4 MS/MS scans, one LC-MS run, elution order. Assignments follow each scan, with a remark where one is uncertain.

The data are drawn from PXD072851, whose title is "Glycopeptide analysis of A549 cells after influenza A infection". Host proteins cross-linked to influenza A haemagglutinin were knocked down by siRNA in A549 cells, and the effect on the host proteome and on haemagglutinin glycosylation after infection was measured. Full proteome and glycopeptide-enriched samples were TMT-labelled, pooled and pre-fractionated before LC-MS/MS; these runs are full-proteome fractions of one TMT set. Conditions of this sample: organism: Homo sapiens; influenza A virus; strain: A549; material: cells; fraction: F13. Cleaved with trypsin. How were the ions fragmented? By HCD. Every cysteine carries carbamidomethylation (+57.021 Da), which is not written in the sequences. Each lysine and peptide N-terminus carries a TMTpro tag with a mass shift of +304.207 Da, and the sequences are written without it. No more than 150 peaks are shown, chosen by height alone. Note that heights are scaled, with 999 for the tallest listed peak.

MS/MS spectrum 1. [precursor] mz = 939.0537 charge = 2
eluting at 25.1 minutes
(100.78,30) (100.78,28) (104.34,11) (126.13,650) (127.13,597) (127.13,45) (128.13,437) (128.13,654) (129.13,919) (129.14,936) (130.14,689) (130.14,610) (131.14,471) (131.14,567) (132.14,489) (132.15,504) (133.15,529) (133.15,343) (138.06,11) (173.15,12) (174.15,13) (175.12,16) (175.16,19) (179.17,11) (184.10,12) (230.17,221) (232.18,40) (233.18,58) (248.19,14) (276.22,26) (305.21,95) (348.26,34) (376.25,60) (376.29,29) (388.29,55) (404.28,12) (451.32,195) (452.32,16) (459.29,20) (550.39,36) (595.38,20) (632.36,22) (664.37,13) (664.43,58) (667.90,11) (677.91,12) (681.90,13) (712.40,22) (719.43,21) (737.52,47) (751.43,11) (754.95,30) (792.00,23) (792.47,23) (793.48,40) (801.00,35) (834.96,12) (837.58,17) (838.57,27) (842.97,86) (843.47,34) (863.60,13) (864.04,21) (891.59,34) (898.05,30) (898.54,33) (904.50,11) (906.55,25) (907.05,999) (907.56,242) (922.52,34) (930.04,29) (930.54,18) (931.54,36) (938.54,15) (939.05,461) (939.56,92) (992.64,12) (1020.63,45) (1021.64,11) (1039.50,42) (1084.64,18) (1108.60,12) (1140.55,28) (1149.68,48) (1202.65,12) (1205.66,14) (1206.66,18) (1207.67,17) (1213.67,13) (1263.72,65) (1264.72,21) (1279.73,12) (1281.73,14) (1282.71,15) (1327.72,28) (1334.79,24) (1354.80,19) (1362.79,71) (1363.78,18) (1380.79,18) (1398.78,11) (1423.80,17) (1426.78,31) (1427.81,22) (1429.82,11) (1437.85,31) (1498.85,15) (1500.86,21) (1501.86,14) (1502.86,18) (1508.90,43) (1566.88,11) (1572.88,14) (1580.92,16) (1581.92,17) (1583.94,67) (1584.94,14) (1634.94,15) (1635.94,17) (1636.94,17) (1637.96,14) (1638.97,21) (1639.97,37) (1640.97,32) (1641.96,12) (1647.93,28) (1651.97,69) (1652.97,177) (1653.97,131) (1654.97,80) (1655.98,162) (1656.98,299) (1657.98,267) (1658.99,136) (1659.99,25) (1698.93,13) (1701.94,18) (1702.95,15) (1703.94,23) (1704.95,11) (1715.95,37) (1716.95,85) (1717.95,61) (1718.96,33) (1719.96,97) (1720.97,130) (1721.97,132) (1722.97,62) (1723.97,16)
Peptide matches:
1. AM(+15.99)KEENVK - 90%
Molecular formula: C63[13C]21H144N14[15N]6O24S | Matched intensity: 74% | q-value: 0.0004 | Taxon: Homo sapiens | Order not shown by the fragments: none
Explained peaks:
126.13  reporter
127.13  reporter
127.13  reporter
128.13  reporter
128.13  reporter
129.13  reporter
129.14  reporter
130.14  reporter
130.14  reporter
131.14  reporter
131.14  reporter
132.14  reporter
132.15  reporter
133.15  reporter
133.15  reporter
305.21  cleaved tag
348.26  a1+
376.25  b1+
451.32  y1+
452.32  y1+ iso1
459.29  b2-CH4SO+
550.39  y2+
664.37  b6++
664.43  y3+
677.91  y6++
719.43  y7-CH4SO++
751.43  y7++
793.48  y4+
891.59  b3-CH4SO+
904.50  y5-H2O+
907.05  precursor-CH4SO++
907.56  precursor-CH4SO++ iso1
922.52  y5+
930.04  precursor-H2O++
930.54  precursor-H2O++ iso1
939.05  precursor++
939.56  precursor++ iso1
1020.63  b4-CH4SO+
1021.64  b4-CH4SO+ iso1
1084.64  b4+
1149.68  b5-CH4SO+
1213.67  b5+
1263.72  b6-CH4SO+
1264.72  b6-CH4SO+ iso1
1327.72  b6+
1362.79  b7-CH4SO+
1363.78  b7-CH4SO+ iso1
1398.78  a7+
1426.78  b7+
1437.85  y7-CH4SO+

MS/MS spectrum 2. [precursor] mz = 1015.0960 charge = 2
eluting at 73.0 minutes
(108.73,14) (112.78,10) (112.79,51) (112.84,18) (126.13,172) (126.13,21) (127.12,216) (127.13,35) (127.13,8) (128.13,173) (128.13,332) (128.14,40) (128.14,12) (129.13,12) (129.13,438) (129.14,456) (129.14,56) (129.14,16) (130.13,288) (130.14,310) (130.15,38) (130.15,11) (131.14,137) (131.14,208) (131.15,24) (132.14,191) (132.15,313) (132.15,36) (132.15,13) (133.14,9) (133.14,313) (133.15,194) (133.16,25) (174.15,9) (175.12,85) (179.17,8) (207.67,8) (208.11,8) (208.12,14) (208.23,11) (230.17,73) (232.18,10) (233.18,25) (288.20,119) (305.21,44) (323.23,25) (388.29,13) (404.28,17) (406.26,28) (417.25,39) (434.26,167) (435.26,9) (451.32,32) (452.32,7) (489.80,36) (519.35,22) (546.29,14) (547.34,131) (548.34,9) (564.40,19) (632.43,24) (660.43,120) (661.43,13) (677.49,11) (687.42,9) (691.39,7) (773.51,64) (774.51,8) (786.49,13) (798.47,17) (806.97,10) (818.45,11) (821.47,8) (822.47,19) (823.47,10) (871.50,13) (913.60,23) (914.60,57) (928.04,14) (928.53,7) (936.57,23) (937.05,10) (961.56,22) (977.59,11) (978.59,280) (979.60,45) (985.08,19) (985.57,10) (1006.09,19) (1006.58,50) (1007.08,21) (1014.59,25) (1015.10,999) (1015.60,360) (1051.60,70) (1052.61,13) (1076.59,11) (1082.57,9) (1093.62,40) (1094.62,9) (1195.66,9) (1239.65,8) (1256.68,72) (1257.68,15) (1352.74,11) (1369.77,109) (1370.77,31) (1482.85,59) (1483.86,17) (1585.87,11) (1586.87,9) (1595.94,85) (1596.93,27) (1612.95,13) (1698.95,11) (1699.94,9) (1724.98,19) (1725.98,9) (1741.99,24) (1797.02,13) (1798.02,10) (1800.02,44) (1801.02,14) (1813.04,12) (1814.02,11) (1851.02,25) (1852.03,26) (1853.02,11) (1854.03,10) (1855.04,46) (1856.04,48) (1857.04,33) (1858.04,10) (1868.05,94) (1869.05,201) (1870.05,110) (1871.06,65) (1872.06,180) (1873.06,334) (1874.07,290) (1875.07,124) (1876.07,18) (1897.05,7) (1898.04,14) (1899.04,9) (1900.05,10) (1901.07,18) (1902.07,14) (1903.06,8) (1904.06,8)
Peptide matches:
1. ELILYDKEEIR - 50%
2. ELILYDKEELR - 50%
Explained peaks, assuming the first:
126.13  reporter
126.13  reporter
127.12  reporter
127.13  reporter
127.13  reporter
128.13  reporter
128.13  reporter
128.14  reporter
128.14  reporter
129.13  reporter
129.13  reporter
129.14  reporter
129.14  reporter
129.14  reporter
130.13  reporter
130.14  reporter
130.15  reporter
130.15  reporter
131.14  reporter
131.14  reporter
131.15  reporter
132.14  reporter
132.15  reporter
132.15  reporter
132.15  reporter
133.14  reporter
133.14  reporter
133.15  reporter
133.16  reporter
175.12  y1+
288.20  y2+
305.21  cleaved tag
406.26  a1+
417.25  y3+
434.26  b1+
435.26  b1+ iso1
489.80  y5++
519.35  a2+
546.29  y4+
547.34  b2+
548.34  b2+ iso1
632.43  a3+
660.43  b3+
661.43  b3+ iso1
691.39  int(KEE)
773.51  b4+
774.51  b4+ iso1
798.47  y10++
806.97  b8++
871.50  b9++
928.04  b10++
936.57  b5+
961.56  y5-NH3+
978.59  y5+
979.60  y5+ iso1
1006.09  precursor-H2O++
1006.58  precursor-NH3++
1007.08  precursor-NH3++ iso1
1015.10  precursor++
1015.60  precursor++ iso1
1051.60  b6+
1052.61  b6+ iso1
1076.59  y6-NH3+
1093.62  y6+
1094.62  y6+ iso1
1239.65  y7-NH3+
1256.68  y7+
1257.68  y7+ iso1
1352.74  y8-NH3+
1369.77  y8+
1370.77  y8+ iso1
1482.85  y9+
1483.86  y9+ iso1
1595.94  y10+
1596.93  y10+ iso1
1612.95  b8+
1741.99  b9+

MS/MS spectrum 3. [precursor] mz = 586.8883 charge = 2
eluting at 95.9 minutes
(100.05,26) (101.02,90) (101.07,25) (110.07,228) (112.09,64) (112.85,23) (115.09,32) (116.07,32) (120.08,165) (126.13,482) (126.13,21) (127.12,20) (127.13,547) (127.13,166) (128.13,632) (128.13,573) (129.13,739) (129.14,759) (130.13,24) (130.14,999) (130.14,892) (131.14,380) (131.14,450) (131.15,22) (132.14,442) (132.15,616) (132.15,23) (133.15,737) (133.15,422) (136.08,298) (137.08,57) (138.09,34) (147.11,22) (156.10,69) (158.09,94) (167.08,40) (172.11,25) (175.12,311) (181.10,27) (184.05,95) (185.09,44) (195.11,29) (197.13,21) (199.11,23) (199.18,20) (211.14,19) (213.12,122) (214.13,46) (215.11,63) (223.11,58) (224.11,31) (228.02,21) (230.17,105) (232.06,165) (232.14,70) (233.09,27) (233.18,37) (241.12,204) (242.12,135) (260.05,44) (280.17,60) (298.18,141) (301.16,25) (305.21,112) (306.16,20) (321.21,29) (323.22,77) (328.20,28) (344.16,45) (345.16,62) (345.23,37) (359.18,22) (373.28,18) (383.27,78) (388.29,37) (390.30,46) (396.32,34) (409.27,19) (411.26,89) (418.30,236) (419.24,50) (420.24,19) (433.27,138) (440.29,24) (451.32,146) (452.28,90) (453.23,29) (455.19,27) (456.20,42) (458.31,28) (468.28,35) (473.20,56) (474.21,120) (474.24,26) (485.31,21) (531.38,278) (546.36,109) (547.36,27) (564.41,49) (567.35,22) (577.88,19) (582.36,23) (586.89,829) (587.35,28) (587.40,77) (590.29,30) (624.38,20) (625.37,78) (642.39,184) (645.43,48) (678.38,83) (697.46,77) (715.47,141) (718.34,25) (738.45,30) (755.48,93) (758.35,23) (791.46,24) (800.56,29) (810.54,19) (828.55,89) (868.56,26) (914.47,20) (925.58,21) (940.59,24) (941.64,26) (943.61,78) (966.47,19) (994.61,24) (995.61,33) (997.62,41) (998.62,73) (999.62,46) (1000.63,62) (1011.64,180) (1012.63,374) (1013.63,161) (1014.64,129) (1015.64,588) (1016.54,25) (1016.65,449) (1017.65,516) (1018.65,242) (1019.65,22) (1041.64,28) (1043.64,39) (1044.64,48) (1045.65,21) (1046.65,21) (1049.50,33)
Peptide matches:
1. LLPSLIGR - 99%
Molecular formula: C48[13C]7H98N12[15N]2O13 | Matched intensity: 62% | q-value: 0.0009 | Taxon: Homo sapiens | Order not shown by the fragments: P3-S4
Explained peaks:
112.09  imm(R-NH3)
126.13  reporter
126.13  reporter
127.12  reporter
127.13  reporter
127.13  reporter
128.13  reporter
128.13  reporter
129.13  reporter
129.14  reporter
130.13  reporter
130.14  reporter
130.14  reporter
131.14  reporter
131.14  reporter
131.15  reporter
132.14  reporter
132.15  reporter
132.15  reporter
133.15  reporter
133.15  reporter
158.09  y1-NH3+
175.12  y1+
215.11  y2-NH3+
232.14  y2+
280.17  int(LPS-H2O)
298.18  int(LPS)
305.21  cleaved tag
328.20  y3-NH3+
345.23  y3+
390.30  a1+
411.26  int(LPSL)
418.30  b1+
458.31  y4+
468.28  int(PSLIG)
531.38  b2+
577.88  precursor-H2O++
586.89  precursor++
587.40  precursor++ iso1
624.38  y6-H2O+
625.37  y6-NH3+
642.39  y6+
697.46  b4-H2O+
715.47  b4+
738.45  y7-NH3+
755.48  y7+
800.56  a5+
810.54  b5-H2O+
828.55  b5+
941.64  b6+

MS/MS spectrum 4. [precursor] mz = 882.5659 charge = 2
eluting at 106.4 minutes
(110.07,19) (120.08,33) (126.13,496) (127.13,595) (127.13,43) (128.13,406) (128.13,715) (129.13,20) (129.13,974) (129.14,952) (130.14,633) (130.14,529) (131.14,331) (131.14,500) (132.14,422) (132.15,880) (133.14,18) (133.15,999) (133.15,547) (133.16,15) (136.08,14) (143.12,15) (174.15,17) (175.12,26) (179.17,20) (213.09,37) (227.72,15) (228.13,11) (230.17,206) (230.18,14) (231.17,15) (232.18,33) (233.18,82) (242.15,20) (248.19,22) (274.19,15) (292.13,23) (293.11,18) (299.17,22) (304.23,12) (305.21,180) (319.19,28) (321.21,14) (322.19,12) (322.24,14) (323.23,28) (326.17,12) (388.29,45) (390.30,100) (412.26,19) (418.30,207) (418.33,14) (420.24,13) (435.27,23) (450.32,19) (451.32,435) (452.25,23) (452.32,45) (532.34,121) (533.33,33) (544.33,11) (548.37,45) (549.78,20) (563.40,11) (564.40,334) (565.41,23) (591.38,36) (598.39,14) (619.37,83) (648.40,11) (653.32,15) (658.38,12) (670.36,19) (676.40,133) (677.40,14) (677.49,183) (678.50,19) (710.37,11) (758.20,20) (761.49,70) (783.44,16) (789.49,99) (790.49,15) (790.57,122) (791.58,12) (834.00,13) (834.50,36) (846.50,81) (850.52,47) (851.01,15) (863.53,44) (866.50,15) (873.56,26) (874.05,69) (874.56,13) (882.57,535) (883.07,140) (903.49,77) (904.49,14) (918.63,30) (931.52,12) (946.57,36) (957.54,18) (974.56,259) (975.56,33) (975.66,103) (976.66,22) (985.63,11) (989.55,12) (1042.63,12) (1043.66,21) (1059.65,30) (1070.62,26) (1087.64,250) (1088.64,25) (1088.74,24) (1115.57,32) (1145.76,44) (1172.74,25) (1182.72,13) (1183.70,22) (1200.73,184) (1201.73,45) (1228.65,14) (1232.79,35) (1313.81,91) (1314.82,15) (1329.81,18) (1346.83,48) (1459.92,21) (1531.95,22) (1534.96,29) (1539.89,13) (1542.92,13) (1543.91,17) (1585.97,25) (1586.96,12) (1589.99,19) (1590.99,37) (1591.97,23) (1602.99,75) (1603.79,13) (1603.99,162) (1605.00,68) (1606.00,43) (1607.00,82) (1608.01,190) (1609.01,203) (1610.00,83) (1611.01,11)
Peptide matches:
1. LNSGLGQLILK - 99%
Molecular formula: C68[13C]14H144N16[15N]4O21 | Matched intensity: 84% | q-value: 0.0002 | Taxon: Homo sapiens | Order not shown by the fragments: none
Explained peaks:
126.13  reporter
127.13  reporter
127.13  reporter
128.13  reporter
128.13  reporter
129.13  reporter
129.13  reporter
129.14  reporter
130.14  reporter
130.14  reporter
131.14  reporter
131.14  reporter
132.14  reporter
132.15  reporter
133.14  reporter
133.15  reporter
133.15  reporter
133.16  reporter
228.13  int(GLG)
242.15  int(QL)
299.17  int(LGQ)
305.21  cleaved tag
390.30  a1+
412.26  int(LGQL)
418.30  b1+
451.32  y1+
452.32  y1+ iso1
532.34  b2+
564.40  y2+
565.41  y2+ iso1
591.38  a3+
619.37  b3+
648.40  a4+
658.38  b4-H2O+
676.40  b4+
677.40  b4+ iso1
677.49  y3+
678.50  y3+ iso1
761.49  a5+
789.49  b5+
790.49  b5+ iso1
790.57  y4+
791.58  y4+ iso1
846.50  b6+
873.56  precursor-H2O++
874.05  precursor-NH3++
874.56  precursor-NH3++ iso1
882.57  precursor++
883.07  precursor++ iso1
918.63  y5+
946.57  a7+
957.54  b7-NH3+
974.56  b7+
975.56  b7+ iso1
975.66  y6+
976.66  y6+ iso1
1059.65  a8+
1070.62  b8-NH3+
1087.64  b8+
1088.64  b8+ iso1
1088.74  y7+
1145.76  y8+
1172.74  a9+
1182.72  b9-H2O+
1183.70  b9-NH3+
1200.73  b9+
1201.73  b9+ iso1
1232.79  y9+
1313.81  b10+
1314.82  b10+ iso1
1329.81  y10-NH3+
1346.83  y10+